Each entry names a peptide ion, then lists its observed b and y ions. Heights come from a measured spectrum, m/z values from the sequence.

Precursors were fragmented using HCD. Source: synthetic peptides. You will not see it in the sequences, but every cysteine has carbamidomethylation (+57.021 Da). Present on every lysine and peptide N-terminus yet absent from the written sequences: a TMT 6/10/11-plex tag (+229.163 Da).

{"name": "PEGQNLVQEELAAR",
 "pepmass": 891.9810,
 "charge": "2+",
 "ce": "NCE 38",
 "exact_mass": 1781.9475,
 "m_z": [175.119,246.156,317.193,430.277,456.266,513.287,559.320,641.346,688.362,755.389,816.421,868.473,915.489,967.541,1028.573,1095.600,1142.616,1224.642,1270.675,1327.696,1353.685,1456.739,1466.769,1537.806,1608.843],
 "h": [999,170,200,649,719,220,400,280,120,639,150,589,150,440,110,120,110,80,40,290,100,50,30,30,70],
 "ion": ["y1","y2","y3","y4","b2","b3","y5","b4","y6","b5","y7","b6","y8","b7","y9","b8","y10","b9","y11","y12","b10","y13","b11","b12","b13"]}

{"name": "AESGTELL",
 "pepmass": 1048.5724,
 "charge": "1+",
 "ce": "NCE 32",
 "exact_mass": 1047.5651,
 "m_z": [301.207,430.250,517.282,574.303,675.351,748.372,804.394,917.478],
 "h": [260,509,270,190,320,10,999,549],
 "ion": ["b1","b2","b3","b4","b5","y7","b6","b7"]}

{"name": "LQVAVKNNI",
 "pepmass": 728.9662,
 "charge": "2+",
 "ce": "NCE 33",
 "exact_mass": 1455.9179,
 "m_z": [343.254,471.313,549.376,570.381,606.397,641.418,663.419,717.446,740.487,816.514,887.551,986.620,1114.678],
 "h": [999,785,589,500,446,482,874,535,446,250,535,303,428],
 "ion": ["b1","b2","b6^2+","b3","b7^2+","b4","b8^2+","y4","b5","y5","y6","y7","y8"]}

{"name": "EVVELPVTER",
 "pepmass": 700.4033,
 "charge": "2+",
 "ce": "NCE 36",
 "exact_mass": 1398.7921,
 "m_z": [175.119,304.162,359.213,405.209,458.281,504.278,557.350,601.330,686.392,714.414,799.476,843.457,896.529,942.525,995.597,1041.594,1096.645,1225.688],
 "h": [410,49,483,41,344,25,270,246,999,401,819,197,57,295,123,377,33,82],
 "ion": ["y1","y2","b1","y3","b2","y4","b3","y5","b4","y6","b5","y7","b6","y8","b7","y9","b8","b9"]}

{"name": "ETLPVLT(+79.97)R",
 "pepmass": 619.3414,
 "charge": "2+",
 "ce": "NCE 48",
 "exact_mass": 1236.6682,
 "m_z": [175.119,359.213,460.260,573.345,670.397,769.466],
 "h": [460,500,939,999,130,80],
 "ion": ["y1","b1","b2","b3","b4","b5"]}

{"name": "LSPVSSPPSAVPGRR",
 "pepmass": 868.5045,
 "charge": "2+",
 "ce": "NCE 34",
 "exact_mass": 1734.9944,
 "m_z": [175.119,331.220,343.254,388.242,420.246,430.286,468.772,485.294,512.288,527.339,555.804,584.363,626.407,653.865,655.400,697.381,713.440,742.432,781.449,800.472,839.485,936.537,1023.569,1081.609,1110.601,1152.646,1209.670,1251.715,1306.723,1393.755,1561.890],
 "h": [999,70,849,10,30,849,60,150,10,40,10,40,240,80,30,70,300,20,180,420,50,230,50,60,80,140,20,160,140,100,240],
 "ion": ["y1","y2","b1","y3","y8^2+","b2","y9^2+","y4","y10^2+","b3","y11^2+","y5","b4","y13^2+","y6","y14^2+","b5","y7","b14^2+","b6","y8","y9","y10","b9","y11","b10","y12","b11","y13","y14","b14"]}

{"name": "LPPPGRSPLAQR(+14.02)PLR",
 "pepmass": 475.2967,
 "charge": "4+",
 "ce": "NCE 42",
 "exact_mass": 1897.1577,
 "m_z": [175.119,193.132,288.203,343.254,377.738,385.256,424.271,440.307,454.609,467.787,482.806,486.960,505.310,516.314,519.311,526.322,572.856,608.374,672.404,681.410,691.434,729.936,778.463],
 "h": [210,20,30,999,20,180,40,50,40,60,70,160,20,10,290,70,50,40,10,60,10,40,20],
 "ion": ["y1","y3^2+","y2","b1","y6^2+","y3","b6^2+","b2","y12^3+","b7^2+","y8^2+","y13^3+","b12^3+","b8^2+","y14^3+","y9^2+","b9^2+","b10^2+","b11^2+","y12^2+","b5","y13^2+","y14^2+"]}

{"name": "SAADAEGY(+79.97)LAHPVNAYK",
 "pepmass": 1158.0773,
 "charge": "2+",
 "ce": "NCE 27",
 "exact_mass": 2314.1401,
 "m_z": [317.202,376.276,459.276,539.339,574.303,610.376,724.419,774.383,920.540,970.443,1057.599,1128.636,1187.518,1258.555,1395.614,1541.771,1591.735,1741.851],
 "h": [70,260,120,80,679,140,180,260,999,70,240,70,90,200,519,110,70,270],
 "ion": ["b1","y1","b3","y2","b4","y3","y4","b6","y6","b16^2+","y7","y8","b9","b10","b11","y11","b13","y13"]}

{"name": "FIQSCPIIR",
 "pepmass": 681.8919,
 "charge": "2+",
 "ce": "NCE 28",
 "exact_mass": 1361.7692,
 "m_z": [175.119,288.203,377.239,490.323,498.340,618.381,658.370,705.413,745.403,865.444,873.461,986.545,1075.581,1188.665],
 "h": [999,60,959,500,210,350,120,190,260,569,430,450,290,210],
 "ion": ["y1","y2","b1","b2","y4","b3","y5","b4","y6","b5","y7","y8","b7","b8"]}

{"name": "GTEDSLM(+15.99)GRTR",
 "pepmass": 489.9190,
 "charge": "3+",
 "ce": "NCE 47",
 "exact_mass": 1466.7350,
 "m_z": [175.119,216.638,245.148,276.167,287.192,388.239,432.268,489.289,517.282,632.309,719.341,832.425],
 "h": [400,30,160,200,130,280,10,240,400,999,250,20],
 "ion": ["y1","y3^2+","y4^2+","y2","b1","b2","y3","y4","b3","b4","b5","b6"]}

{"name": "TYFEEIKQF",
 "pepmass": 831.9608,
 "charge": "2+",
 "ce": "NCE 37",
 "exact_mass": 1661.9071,
 "m_z": [166.086,294.145,331.218,494.281,641.350,651.403,685.392,749.421,764.487,770.392,893.529,899.435,1012.519,1022.572,1169.640,1332.704],
 "h": [10,20,799,619,350,699,529,290,330,500,260,999,410,210,230,230],
 "ion": ["y1","y2","b1","b2","b3","y3","b7^2+","b8^2+","y4","b4","y5","b5","b6","y6","y7","y8"]}

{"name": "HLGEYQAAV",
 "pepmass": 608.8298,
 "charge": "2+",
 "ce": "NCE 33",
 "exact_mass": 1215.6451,
 "m_z": [118.086,189.123,260.160,333.692,367.229,415.224,479.253,480.313,514.772,537.335,550.290,666.377,829.441,957.499,1028.536,1099.573],
 "h": [50,80,10,140,70,220,999,50,470,40,30,220,220,90,40,10],
 "ion": ["y1","y2","y3","b4^2+","b1","b5^2+","b6^2+","b2","b7^2+","b3","b8^2+","b4","b5","b6","b7","b8"]}

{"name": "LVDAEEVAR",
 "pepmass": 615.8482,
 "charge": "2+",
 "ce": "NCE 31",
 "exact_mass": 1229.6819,
 "m_z": [175.119,246.156,343.254,345.224,442.323,474.267,557.350,603.310,628.387,674.347,757.429,789.374,886.472,888.442,985.540,1056.578],
 "h": [450,30,370,320,180,290,919,50,150,999,370,210,649,410,250,270],
 "ion": ["y1","y2","b1","y3","b2","y4","b3","y5","b4","y6","b5","y7","b6","y8","b7","b8"]}

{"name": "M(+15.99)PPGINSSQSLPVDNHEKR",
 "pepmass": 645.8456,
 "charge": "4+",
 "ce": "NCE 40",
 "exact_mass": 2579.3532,
 "m_z": [175.119,266.692,377.206,399.743,408.561,456.764,474.258,475.267,514.278,532.377,563.812,612.338,628.333,661.419,668.880,712.396,735.392,741.417,776.426,798.478,819.942,855.460,863.458,912.521,942.492,1027.548,1029.524,1223.669],
 "h": [320,30,619,30,40,460,60,20,90,90,70,999,559,40,150,280,20,320,80,40,40,100,30,80,30,50,30,160],
 "ion": ["y1","y2^2+","b1","y4^2+","y8^3+","y5^2+","b2","y10^3+","y6^2+","y2","y7^2+","y8^2+","b4","y3","y9^2+","y10^2+","y18^3+","b5","y11^2+","y4","y12^2+","b6","y13^2+","y5","b7","y6","b8","y8"]}